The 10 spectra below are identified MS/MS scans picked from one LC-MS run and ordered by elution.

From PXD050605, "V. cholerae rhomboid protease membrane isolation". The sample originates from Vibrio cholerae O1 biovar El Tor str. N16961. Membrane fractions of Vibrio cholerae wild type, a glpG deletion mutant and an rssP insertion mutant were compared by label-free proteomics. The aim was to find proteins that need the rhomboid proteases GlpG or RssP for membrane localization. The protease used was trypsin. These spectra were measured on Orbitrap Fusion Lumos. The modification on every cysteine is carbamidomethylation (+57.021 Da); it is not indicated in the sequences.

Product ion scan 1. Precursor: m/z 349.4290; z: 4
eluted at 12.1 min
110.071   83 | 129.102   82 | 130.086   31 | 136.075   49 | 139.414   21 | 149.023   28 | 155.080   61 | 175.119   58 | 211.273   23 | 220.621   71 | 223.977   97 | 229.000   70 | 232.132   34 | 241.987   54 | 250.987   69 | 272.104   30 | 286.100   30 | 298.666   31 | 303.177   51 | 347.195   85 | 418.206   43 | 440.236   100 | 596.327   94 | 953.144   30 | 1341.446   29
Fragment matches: y1 at 175.119, y3 at 303.177, y4 at 440.236, y4^2+ at 220.621, y6 at 596.327, y6^2+ at 298.666, y7^2+ at 347.195, b2-NH3 at 272.104, int PG at 155.080, H immonium at 110.071
Proposed peptides:
1. CKIDNAPGVHGAR - highly likely, 90%
Precursor error: -1.1 ppm
Matched intensity: 49%

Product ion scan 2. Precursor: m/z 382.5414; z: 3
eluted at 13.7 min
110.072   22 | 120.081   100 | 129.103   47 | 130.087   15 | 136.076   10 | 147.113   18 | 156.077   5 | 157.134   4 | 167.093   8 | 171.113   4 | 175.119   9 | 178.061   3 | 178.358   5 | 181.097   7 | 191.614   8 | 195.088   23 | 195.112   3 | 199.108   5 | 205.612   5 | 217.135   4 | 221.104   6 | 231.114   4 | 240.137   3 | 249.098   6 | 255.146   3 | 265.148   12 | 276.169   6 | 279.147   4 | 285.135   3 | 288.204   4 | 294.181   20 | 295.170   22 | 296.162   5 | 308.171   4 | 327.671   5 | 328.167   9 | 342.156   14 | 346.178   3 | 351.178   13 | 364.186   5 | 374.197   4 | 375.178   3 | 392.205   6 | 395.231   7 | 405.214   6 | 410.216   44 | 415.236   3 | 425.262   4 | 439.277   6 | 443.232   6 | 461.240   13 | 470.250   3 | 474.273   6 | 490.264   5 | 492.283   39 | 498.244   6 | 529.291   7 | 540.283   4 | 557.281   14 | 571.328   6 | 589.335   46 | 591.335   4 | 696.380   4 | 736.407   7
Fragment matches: y1 at 147.113, y2 at 294.181, y3 at 395.231, y4 at 492.283, y5 at 589.335, y5^2+ at 295.170, y6 at 736.407, b4 at 410.216, b4^2+ at 205.612, b5 at 557.281, b5^2+ at 279.147, b6^2+ at 327.671, y1-H2O at 129.103, y1-NH3 at 130.087, y2-H2O at 276.169, y4-H2O at 474.273, y5-H2O at 571.328, b2-NH3 at 199.108, b3-H2O at 255.146, b4-H2O at 392.205, a5 at 529.291, int GH-CO at 167.093, int GH at 195.088, int PP at 195.112, int HF at 285.135, int PPT at 296.162, int PTF-H2O at 328.167, int GHF at 342.156, int PTF at 346.178, int FPPT at 443.232, int KGHF at 470.250, H immonium at 110.072, F immonium at 120.081
Proposed peptides:
1. SKGHFPPTFK - almost certain, 99%
Precursor error: -0.5 ppm
Matched intensity: 75%

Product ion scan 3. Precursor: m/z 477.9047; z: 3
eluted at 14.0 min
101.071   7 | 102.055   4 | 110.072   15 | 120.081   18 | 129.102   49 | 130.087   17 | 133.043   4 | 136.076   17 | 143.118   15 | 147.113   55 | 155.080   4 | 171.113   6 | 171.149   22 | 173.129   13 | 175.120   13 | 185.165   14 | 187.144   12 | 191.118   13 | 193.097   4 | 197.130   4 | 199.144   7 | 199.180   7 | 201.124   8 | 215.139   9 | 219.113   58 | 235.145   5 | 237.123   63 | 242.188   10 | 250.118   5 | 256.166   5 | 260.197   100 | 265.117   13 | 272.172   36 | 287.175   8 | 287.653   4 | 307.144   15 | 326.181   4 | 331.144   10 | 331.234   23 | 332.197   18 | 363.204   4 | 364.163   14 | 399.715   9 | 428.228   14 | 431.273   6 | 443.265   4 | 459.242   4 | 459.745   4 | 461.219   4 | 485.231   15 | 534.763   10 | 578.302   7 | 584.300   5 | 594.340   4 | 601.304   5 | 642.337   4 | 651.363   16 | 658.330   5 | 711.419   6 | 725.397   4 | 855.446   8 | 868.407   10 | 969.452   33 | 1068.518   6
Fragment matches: y1 at 147.113, y7 at 868.407, y8 at 969.452, y8^2+ at 485.231, y9 at 1068.518, y9^2+ at 534.763, y10^2+ at 584.300, b2 at 265.117, y1-H2O at 129.102, y1-NH3 at 130.087, a2 at 237.123, E immonium at 102.055, Y immonium at 136.076
Proposed peptides:
1. TYVVTGDEKYEK - highly likely, 90%
Precursor error: -0.5 ppm
Matched intensity: 33%

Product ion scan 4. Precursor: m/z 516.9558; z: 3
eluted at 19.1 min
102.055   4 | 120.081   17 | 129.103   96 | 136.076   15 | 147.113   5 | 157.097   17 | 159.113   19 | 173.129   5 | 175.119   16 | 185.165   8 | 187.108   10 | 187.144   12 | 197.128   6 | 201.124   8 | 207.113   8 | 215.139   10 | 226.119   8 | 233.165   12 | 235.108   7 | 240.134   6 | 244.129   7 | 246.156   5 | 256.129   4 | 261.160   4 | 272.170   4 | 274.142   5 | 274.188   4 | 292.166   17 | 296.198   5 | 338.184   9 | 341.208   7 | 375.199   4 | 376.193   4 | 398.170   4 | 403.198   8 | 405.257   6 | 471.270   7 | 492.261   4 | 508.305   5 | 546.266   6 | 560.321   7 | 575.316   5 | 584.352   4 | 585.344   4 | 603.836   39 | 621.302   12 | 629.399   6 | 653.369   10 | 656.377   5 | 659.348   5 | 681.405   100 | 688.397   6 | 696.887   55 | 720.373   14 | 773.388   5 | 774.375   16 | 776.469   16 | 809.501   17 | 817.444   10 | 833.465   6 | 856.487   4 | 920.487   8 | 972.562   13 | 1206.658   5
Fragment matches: y1 at 175.119, y2 at 272.170, y4 at 471.270, y5 at 584.352, y6 at 681.405, y6^2+ at 341.208, y7 at 809.501, y7^2+ at 405.257, y8 at 972.562, y9^2+ at 560.321, y10 at 1206.658, y10^2+ at 603.836, y11^2+ at 653.369, y12^2+ at 696.887, b2 at 157.097, b3 at 244.129, b11^2+ at 575.316, b3-H2O at 226.119, a2 at 129.103, int VS-CO at 159.113, int VS at 187.108, int SF-CO at 207.113, int SF at 235.108, int SVS-H2O at 256.129, int SVS at 274.142, int YK at 292.166, int SFY at 398.170, F immonium at 120.081, Y immonium at 136.076
Proposed peptides:
1. GVSVSFYKPIAQPR - almost certain, 99%
Precursor error: -0.3 ppm
Matched intensity: 68%
Another precursor seems to contribute: ISIVEIM(ox)GR, 2+, precursor 517.29. Ions: b2 at 201.124, y4 at 492.261, y5 at 621.302, y6 at 720.373, y8 at 920.487

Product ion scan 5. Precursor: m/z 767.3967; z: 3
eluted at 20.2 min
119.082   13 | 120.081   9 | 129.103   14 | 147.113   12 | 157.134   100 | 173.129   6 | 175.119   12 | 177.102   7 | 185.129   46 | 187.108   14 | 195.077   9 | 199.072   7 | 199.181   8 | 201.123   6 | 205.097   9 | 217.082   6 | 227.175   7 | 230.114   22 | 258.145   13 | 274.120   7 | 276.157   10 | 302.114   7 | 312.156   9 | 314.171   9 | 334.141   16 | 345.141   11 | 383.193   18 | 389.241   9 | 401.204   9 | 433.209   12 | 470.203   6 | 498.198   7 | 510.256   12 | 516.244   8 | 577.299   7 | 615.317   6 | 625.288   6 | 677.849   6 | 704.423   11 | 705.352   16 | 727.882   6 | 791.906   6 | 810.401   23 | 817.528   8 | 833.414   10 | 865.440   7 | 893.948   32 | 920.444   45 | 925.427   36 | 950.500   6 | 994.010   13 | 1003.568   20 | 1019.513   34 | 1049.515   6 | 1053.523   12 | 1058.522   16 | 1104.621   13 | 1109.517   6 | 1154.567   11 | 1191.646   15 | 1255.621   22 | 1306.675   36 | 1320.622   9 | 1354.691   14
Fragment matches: y1 at 147.113, y2 at 276.157, y4 at 510.256, y5 at 625.288, y7 at 810.401, y8 at 925.427, y9 at 1053.523, y10 at 1154.567, y11 at 1255.621, y12 at 1354.691, y12^2+ at 677.849, y14^2+ at 791.906, y15^2+ at 865.440, y16^2+ at 893.948, y17^2+ at 950.500, y18^2+ at 994.010, y19^2+ at 1058.522, b2 at 185.129, b3 at 314.171, b4 at 401.204, y1-H2O at 129.103, y2-H2O at 258.145, y19-H2O^2+ at 1049.515, b4-H2O at 383.193, a2 at 157.134, int SI-CO at 173.129, int GF-CO at 177.102, int ES-H2O at 199.072, int SI at 201.123, int GF at 205.097, int ES at 217.082, int GFE at 334.141, int GFEV at 433.209, F immonium at 120.081
Proposed peptides:
1. AIESIGFEVVTTKDGKDAYEK - almost certain, 99%
Precursor error: +4.3 ppm
Matched intensity: 58%
Another precursor seems to contribute: TQDSTGEITTIIEK, 2+, precursor 768.39. Ions: b2 at 230.114, b3 at 345.141, y3 at 389.241, y6 at 704.423, y9 at 1003.568, y10 at 1104.621, y11 at 1191.646, y12 at 1306.675

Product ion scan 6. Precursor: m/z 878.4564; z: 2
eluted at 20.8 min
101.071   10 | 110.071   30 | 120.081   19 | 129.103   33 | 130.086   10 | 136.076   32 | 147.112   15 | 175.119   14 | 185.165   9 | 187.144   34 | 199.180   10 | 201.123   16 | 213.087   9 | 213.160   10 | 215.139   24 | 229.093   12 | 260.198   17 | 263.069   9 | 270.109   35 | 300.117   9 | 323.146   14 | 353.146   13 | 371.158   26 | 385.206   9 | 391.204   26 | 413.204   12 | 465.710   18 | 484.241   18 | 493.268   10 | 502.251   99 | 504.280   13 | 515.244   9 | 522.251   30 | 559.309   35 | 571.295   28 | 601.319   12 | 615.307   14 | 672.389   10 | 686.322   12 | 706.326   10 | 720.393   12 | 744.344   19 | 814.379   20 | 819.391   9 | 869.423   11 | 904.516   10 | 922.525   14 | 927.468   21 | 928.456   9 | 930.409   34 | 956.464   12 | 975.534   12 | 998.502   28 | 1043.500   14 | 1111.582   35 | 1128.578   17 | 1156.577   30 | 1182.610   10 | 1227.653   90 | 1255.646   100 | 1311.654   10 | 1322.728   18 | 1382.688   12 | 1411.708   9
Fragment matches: y1 at 175.119, y5 at 571.295, y6 at 686.322, y7 at 814.379, y8 at 927.468, y9 at 998.502, y10 at 1111.582, a2 at 199.180, Q immonium at 101.071
Proposed peptides:
1. LIM(ox)DGVLAIQDGQNPR - highly likely, 90%
Precursor error: -0.2 ppm
Matched intensity: 13%

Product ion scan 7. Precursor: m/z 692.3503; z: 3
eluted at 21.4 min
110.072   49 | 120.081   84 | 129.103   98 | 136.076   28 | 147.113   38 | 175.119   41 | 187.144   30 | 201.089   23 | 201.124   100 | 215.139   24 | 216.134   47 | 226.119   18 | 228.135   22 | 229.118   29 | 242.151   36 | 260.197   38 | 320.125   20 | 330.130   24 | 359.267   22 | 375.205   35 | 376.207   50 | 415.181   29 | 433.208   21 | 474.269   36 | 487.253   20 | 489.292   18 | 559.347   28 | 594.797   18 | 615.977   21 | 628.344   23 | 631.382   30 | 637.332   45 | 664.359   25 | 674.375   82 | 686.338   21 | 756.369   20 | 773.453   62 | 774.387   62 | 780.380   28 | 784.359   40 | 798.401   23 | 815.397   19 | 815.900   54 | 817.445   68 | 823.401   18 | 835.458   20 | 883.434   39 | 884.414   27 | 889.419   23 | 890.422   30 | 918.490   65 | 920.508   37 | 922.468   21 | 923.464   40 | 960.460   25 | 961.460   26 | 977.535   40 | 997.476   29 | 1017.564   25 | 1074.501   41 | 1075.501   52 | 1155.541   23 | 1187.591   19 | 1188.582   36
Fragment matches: y1 at 147.113, y3 at 359.267, y7 at 631.382, y9 at 817.445, y10 at 918.490, y11 at 1017.564, b2 at 242.151, b7 at 798.401, y1-H2O at 129.103
Proposed peptides:
1. LQEEIANMEVTGESGAGLVK - highly likely, 90%
Precursor error: +1.8 ppm
Matched intensity: 18%
Another precursor seems to contribute: ITDHPGYVNTGFVDAEVLK, 3+, precursor 692.35. Ions: b2 at 215.139, y2 at 260.197, y5 at 559.347, y6 at 674.375, b8 at 883.434, y8 at 920.508, y9 at 977.535, b9 at 997.476, b11 at 1155.541

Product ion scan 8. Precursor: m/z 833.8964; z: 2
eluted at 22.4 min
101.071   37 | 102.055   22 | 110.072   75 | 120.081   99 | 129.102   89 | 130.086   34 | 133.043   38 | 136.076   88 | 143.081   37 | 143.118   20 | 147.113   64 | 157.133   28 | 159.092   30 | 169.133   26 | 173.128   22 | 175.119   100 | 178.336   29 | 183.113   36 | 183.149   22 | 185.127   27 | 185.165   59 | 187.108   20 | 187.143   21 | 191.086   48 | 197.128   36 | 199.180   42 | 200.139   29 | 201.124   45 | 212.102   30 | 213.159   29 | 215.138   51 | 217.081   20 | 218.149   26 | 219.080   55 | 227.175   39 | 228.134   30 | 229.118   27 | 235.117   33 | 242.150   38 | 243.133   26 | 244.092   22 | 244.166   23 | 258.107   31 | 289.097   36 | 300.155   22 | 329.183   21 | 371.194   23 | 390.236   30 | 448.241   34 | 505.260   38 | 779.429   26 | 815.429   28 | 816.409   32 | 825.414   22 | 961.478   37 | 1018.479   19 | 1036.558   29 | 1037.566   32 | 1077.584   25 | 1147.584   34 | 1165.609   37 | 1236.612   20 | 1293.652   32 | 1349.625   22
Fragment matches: y1 at 147.113, y4 at 390.236, y5 at 505.260, y9 at 961.478, y11 at 1147.584, y13 at 1349.625, b2 at 219.080, y1-H2O at 129.102, y1-NH3 at 130.086, a2 at 191.086, E immonium at 102.055
Proposed peptides:
1. SMVSDSVDEIVDGVSK - highly likely, 90%
Precursor error: +0.9 ppm
Matched intensity: 21%

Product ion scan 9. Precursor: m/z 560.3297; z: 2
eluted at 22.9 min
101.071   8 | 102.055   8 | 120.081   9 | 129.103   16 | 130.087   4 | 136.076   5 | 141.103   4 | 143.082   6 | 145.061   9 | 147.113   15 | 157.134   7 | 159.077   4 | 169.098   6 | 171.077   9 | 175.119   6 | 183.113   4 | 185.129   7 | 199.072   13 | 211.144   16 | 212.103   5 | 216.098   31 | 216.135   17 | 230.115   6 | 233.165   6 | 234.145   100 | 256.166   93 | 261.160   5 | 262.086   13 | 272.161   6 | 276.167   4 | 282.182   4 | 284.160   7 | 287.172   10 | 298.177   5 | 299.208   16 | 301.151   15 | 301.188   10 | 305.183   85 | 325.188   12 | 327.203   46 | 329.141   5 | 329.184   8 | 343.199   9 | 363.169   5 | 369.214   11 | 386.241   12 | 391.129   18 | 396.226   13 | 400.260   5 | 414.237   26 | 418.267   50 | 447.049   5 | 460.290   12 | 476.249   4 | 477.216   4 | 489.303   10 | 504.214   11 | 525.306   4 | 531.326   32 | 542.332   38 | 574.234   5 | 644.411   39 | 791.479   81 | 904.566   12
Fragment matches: y1 at 175.119, y2 at 276.167, y4 at 460.290, y5 at 531.326, y6 at 644.411, y7 at 791.479, y8 at 904.566, b2 at 145.061, b3 at 216.098, b4 at 329.184, b5 at 476.249, a4 at 301.188, int LAA at 256.166, F immonium at 120.081
Proposed peptides:
1. SGAIFLAALTR - almost certain, 99%
Precursor error: +0.0 ppm
Matched intensity: 33%

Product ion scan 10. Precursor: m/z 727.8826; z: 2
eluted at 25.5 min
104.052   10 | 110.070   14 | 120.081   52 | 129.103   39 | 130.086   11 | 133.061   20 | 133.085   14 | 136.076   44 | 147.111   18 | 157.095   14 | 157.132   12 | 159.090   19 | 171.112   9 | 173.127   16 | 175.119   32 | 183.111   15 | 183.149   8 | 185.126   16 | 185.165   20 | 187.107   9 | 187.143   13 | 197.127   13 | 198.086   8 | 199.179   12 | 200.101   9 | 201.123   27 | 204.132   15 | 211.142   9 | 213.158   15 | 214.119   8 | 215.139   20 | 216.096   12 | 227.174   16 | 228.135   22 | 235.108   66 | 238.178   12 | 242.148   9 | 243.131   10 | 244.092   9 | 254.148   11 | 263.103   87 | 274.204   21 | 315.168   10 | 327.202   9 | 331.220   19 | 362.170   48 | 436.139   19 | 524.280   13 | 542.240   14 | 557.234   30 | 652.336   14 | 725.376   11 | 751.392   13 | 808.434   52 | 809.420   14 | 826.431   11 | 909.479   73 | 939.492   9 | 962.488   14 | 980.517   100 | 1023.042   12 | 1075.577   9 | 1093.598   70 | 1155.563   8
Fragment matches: y1 at 175.119, y4 at 524.280, y5 at 652.336, y7 at 808.434, y8 at 909.479, y9 at 980.517, y10 at 1093.598, b2 at 263.103, b3 at 362.170, y10-H2O at 1075.577, a2 at 235.108, int GV-CO at 129.103, int GV at 157.095, int IA-CO at 157.132, int IA at 185.126, int VI-CO at 185.165, int SV at 187.107, int VI at 213.158, int VQ at 228.135, F immonium at 120.081, Y immonium at 136.076
Proposed peptides:
1. DFVIATGVQYSVR - almost certain, 99%
Precursor error: -4.0 ppm
Matched intensity: 58%